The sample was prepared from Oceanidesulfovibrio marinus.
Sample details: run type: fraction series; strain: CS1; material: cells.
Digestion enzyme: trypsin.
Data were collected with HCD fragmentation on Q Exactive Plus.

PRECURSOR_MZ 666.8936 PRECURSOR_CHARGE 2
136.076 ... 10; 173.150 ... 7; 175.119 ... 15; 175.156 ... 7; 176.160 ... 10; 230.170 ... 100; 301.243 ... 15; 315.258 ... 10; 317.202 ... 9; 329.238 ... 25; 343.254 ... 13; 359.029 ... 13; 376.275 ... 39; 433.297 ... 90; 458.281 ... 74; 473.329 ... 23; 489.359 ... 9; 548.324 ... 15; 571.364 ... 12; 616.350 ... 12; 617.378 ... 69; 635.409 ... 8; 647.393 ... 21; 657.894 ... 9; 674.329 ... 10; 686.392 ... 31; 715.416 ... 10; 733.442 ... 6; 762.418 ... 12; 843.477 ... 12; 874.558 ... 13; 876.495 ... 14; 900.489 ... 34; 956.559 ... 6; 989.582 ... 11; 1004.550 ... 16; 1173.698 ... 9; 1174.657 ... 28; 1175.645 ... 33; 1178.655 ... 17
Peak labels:
376.275	y1 +K[+229.1629]
433.297	y2 +G
548.324	y3 +D
647.393	y4 +V
762.418	y5 +D
1004.550	y7 +EL
329.238	b1 +[+229.1629]-V
458.281	b2 +E
571.364	b3 +L
686.392	b4 +D
900.489	b6 +VD
301.243	a1
230.170	tag ion
Peptide call: [+229.1629]-VELDVDGK[+229.1629], 0.99
PTMs: a TMT 6/10/11-plex tag on the N-terminus and a TMT 6/10/11-plex tag on K8
Calculated mass: 1331.7702 Da
Precursor mass error: +1.8 ppm
Bond coverage: 7 of 7
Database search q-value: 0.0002
Precursor neutral mass: 1331.773 Da
Order taken from the database: none
Likely interfering peptide: [+229.1629]-IDSAVQIK[+229.1629] (2+, m/z 666.42): y2 489.359, b4 616.350, b5 715.416, b6 843.477, y6 874.558, b7 956.559, y7 989.582